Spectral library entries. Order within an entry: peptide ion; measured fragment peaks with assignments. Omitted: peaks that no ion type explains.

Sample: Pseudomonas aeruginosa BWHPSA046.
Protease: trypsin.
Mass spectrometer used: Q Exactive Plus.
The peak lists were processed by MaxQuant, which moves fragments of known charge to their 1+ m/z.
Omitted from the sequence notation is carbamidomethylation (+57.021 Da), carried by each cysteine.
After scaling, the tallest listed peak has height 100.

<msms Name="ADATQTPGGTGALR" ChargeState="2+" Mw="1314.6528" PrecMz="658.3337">
<mz_values>101.071 145.097 155.081 159.077 173.093 175.119 187.071 212.102 230.113 240.097 258.108 270.108 288.119 313.151 331.159 341.145 359.155 364.707 402.201 406.224 415.231 416.263 441.205 469.204 470.190 487.215 520.779 570.252 574.331 588.261 631.350 649.330 649.820 711.382 728.404 811.441 829.452 939.496 940.485 957.511 1058.555</mz_values>
<intensity_values>2 1 1 1 3 4 5 3 9 1 8 3 2 3 3 6 6 3 1 2 1 1 1 3 1 2 1 5 1 3 5 2 2 1 100 1 36 2 4 9 3</intensity_values>
<ann>"imm. Q" "int AT-CO" "int PG" "a2" "int AT" "y1" "b2" "int PGG" "a3" "b3-H2O" "b3" "int DAT-H2O" "int DAT" "int TPGG" "a4" "b4-H2O" "b4" "y8²⁺" "int ATQT" "y9-H2O²⁺" "y9²⁺" "y4" "int PGGTGA" "b5-H2O" "b5-NH3" "b5" "y11-H2O²⁺" "b6-H2O" "y6" "b6" "y7" "precursor-H2O²⁺" "precursor-NH3²⁺" "y8-NH3" "y8" "y9-H2O" "y9" "y10-H2O" "y10-NH3" "y10" "y11"</ann>
</msms>
Match confidence: near certain